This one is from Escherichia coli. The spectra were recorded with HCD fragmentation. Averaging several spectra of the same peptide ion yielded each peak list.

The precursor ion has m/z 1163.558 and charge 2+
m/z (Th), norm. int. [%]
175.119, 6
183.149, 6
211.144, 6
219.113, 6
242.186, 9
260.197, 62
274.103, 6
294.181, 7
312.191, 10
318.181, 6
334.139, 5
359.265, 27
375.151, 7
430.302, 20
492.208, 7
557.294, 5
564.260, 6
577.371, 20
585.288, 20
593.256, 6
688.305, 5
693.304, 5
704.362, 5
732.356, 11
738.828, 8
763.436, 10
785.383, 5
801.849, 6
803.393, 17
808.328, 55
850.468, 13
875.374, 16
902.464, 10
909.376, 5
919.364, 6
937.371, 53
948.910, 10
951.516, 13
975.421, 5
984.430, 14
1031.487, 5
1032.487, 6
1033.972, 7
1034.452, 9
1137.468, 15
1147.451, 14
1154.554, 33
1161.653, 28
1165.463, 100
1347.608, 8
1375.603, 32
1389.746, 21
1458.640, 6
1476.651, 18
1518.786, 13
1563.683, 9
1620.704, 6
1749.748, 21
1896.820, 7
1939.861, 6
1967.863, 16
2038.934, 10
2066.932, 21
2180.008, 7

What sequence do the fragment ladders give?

For the precursor at m/z 1163.558 in charge state 2+, the neutral mass is 2325.101 Da.

y ladder, read from the C-terminal end, beginning with water plus a proton (19.018):
y2 260.197: +241.179 = a gap, perhaps K + L/I
y3 359.265: +99.068 = V
y4 430.302: +71.037 = A
y5 577.371: +147.069 = F
y? 763.436: +186.065 = a gap, perhaps W, or A + D, or E + G
y? 850.468: +87.032 = S
y? 951.516: +101.048 = T
y? 1161.653: +210.137 = a gap, perhaps L/I + P
y? 1389.746: +228.093 = a gap, perhaps D + L/I, or E + V, or M + P, or N + N
y? 1518.786: +129.040 = E
The last y ion falls 807.32 short of MH+, which corresponds to a stretch of undetermined residues

From a start of one proton (1.007), the b ions read from the N-terminal end:
b? 564.260: +563.253 = a stretch of undetermined residues
b? 693.304: +129.044 = E
b? 808.328: +115.024 = D
b? 937.371: +129.043 = E
b? 1165.463: +228.092 = a gap, perhaps D + L/I, or E + V, or M + P, or N + N
b? 1375.603: +210.140 = a gap, perhaps L/I + P
b? 1476.651: +101.048 = T
b? 1563.683: +87.032 = S
b? 1620.704: +57.021 = G
b? 1749.748: +129.044 = E
b? 1896.820: +147.072 = F
b? 1967.863: +71.043 = A
b? 2066.932: +99.069 = V
b? 2180.008: +113.076 = L/I
MH+ minus water minus the last b ion: 128.09 = K

From these steps alone: [563.253 Da]EDE[228.092 Da][210.140 Da]TSGEFAVLK. Read L as L or I.

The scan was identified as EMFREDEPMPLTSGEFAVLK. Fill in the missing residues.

563.253: EMFR, 563.253 by calculation
228.092: PM, 228.093 by calculation
210.140: PL, 210.137 by calculation
The whole peptide comes to 2325.102 Da, against 2325.101 measured.

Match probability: 0.99
What each peak is: int. PL-CO = 183.149, int. PL = 211.144, int. FA = 219.113, y2-H2O = 242.186, y2 = 260.197, int. SGE = 274.103, int. PLT-H2O = 294.181, int. PLT = 312.191, int. FAV = 318.181, int. GEF = 334.139, y3 = 359.265, int. TSGE = 375.151, y4 = 430.302, b4 = 564.260, y5 = 577.371, int. PLTSGE = 585.288, b11++ = 688.305, b5 = 693.304, b12++ = 738.828, y7 = 763.436, b14-H2O++ = 801.849, b6 = 808.328, y8 = 850.468, b15++ = 875.374, a7 = 909.376, b7-H2O = 919.364, b7 = 937.371, b16++ = 948.910, y9 = 951.516, b17-H2O++ = 975.421, b17++ = 984.430, b18++ = 1033.972, a9 = 1137.468, b9-H2O = 1147.451, prec-H2O++ = 1154.554, y11 = 1161.653, b9 = 1165.463, a11 = 1347.608, b11 = 1375.603, y13 = 1389.746, b12-H2O = 1458.640, b12 = 1476.651, y14 = 1518.786, b13 = 1563.683, b14 = 1620.704, b15 = 1749.748, b16 = 1896.820, a17 = 1939.861, b17 = 1967.863, a18 = 2038.934, b18 = 2066.932, b19 = 2180.008